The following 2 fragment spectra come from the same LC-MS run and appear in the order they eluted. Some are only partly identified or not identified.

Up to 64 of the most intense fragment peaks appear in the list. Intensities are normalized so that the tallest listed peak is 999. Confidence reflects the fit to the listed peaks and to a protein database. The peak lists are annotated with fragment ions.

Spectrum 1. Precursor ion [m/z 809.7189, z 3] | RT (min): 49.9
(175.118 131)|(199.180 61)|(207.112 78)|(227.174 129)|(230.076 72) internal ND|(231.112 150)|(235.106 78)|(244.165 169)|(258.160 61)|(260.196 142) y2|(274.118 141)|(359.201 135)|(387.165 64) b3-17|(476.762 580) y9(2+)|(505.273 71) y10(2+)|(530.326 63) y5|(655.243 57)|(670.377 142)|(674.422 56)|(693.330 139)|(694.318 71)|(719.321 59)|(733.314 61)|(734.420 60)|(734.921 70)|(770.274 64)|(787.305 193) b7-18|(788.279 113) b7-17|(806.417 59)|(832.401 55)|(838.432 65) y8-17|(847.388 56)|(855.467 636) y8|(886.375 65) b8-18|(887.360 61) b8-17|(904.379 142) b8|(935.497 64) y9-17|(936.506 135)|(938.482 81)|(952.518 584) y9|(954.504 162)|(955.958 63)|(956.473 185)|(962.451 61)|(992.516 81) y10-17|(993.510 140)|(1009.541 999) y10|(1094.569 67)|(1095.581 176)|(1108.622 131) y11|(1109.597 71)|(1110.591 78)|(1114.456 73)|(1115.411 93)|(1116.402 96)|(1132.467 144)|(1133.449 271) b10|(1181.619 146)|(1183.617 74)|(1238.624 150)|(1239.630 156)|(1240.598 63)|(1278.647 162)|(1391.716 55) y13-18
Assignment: QFQN(+0.98)GNDVNDWVGPPNNNGVIK
Confidence: 0.65
Next best: QFQNGN(+0.98)DVNDWVGPPNNNGVIK [0.10]; Q(+0.98)FQNGNDVNDWVGPPNNNGVIK [0.05]; QFQ(+0.98)NGNDVNDWVGPPNNNGVIK [0.05]

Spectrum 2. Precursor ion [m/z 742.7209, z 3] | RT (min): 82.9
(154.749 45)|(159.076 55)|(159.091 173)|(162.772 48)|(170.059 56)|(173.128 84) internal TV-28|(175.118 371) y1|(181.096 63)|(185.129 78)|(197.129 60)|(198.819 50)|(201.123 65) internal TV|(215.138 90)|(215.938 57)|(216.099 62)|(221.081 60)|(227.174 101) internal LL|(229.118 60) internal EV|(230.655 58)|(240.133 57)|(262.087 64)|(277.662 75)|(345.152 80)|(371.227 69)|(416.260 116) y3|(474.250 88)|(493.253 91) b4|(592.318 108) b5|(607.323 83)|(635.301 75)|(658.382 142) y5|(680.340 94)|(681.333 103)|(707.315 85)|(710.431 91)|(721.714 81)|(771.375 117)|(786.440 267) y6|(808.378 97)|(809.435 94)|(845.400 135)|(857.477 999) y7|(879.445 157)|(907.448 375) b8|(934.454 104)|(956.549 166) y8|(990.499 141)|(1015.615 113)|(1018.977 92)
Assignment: LNHQVSEVFN(+0.98)TVAQELLQR
Confidence: 0.95
Theoretical neutral mass: 2225.1440 Da
Error: -1.4 ppm
Residues the ladder does not order: L1-Q4, S6-V8, F9-T11, E15-L16, L17-Q18

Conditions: Sample source (organism): Homo sapiens. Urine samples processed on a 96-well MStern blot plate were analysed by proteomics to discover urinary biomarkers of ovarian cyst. Proteolytic enzyme: trypsin. The fragmentation method was HCD.